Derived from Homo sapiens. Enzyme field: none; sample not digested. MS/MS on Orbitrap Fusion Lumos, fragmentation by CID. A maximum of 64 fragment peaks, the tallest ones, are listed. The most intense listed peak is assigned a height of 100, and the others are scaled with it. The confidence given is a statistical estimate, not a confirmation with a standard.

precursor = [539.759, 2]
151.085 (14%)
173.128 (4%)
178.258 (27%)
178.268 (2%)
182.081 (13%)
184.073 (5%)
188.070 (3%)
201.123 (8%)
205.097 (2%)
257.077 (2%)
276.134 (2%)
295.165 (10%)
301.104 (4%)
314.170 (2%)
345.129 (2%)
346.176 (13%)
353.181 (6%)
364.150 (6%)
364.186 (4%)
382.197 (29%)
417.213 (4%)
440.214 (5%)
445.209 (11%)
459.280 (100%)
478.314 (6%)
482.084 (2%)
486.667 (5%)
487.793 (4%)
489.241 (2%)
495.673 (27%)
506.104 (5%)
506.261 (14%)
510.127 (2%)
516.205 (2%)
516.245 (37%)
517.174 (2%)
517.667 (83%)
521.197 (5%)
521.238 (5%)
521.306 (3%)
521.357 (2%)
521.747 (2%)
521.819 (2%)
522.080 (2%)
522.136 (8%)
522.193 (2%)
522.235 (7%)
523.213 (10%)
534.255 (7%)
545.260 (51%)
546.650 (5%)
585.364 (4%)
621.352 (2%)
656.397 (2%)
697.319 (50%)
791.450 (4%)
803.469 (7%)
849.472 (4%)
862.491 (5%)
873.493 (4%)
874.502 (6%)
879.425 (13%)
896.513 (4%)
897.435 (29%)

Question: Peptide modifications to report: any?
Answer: No, none to report.

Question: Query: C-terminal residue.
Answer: Tyrosine [Y].

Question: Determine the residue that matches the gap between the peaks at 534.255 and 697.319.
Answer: The match is tyrosine (Y): gap 163.064, residue mass 163.063.

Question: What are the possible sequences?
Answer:
1) AEYGLYSIY	99%

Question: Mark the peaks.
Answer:
  182.08 y1 +Y
  295.17 y2 +I
  382.20 y3 +S
  545.26 y4 +Y
  364.15 b3 +AEY
  534.26 b5 +GL
  697.32 b6 +Y
  897.44 b8 +SI
  364.19 y3-H2O
  516.25 b5-H2O
  879.43 b8-H2O
  506.26 a5
Probable second peptide in the scan: KETIIAFAW (2+), giving y1 205.10, y2 276.13, b5 585.36, b6 656.40, b7 803.47, b8 874.50